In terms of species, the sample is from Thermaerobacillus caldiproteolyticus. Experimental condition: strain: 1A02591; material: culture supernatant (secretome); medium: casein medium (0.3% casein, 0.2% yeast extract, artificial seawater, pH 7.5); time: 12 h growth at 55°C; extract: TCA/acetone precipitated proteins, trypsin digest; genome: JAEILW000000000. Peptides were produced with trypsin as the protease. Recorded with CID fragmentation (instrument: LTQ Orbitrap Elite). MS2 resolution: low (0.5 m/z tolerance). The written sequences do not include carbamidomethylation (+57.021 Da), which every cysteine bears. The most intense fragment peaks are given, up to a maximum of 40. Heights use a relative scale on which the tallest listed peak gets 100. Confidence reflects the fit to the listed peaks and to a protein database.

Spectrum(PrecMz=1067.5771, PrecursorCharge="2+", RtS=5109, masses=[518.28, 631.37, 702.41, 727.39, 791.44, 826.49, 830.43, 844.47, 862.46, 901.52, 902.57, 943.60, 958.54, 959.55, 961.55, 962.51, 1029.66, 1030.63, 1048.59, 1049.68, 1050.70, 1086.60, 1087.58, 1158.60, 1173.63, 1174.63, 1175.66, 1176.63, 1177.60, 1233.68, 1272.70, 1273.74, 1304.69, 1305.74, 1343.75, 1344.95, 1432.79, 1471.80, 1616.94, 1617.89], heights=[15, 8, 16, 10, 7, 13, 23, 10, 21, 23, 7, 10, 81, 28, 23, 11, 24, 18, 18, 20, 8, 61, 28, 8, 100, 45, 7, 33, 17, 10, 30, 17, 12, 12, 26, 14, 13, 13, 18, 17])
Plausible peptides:
* VIVSTYQAVSGAGAQAIEELK: 0.99
Modified residues: none
Molecular formula: C94H156N24O32
Mass error: +3.7 ppm
Explained intensity: 91%
Protein: Aspartate-semialdehyde dehydrogenase (asd, A0A7W0BXE3)
Location: 152-172
Observed mass: 2133.140 Da
Order not fixed by the main ion series: V1-Y6, E18-K21
Marked peaks: 518.28 is y4, 631.37 is y5, 702.41 is y6, 830.43 is y7, 901.52 is y8, 958.54 is y9, 1029.66 is y10, 1086.60 is y11, 1173.63 is y12, 1272.70 is y13, 1343.75 is y14, 1471.80 is y15, 791.44 is b7, 862.46 is b8, 961.55 is b9, 1048.59 is b10, 1176.63 is b12, 1233.68 is b13, 1304.69 is b14, 1432.79 is b15, 1616.94 is b17, 727.39 is y15-H2O^2+, 844.47 is b8-H2O, 943.60 is b9-H2O, 1158.60 is b12-H2O, 902.57 is y8 isotope, 959.55 is y9 isotope, 962.51 is b9 isotope, 1030.63 is y10 isotope, 1174.63 is y12 isotope, 1177.60 is b12 isotope, 1273.74 is y13 isotope, 1305.74 is b14 isotope, 1344.95 is y14 isotope, 1617.89 is b17 isotope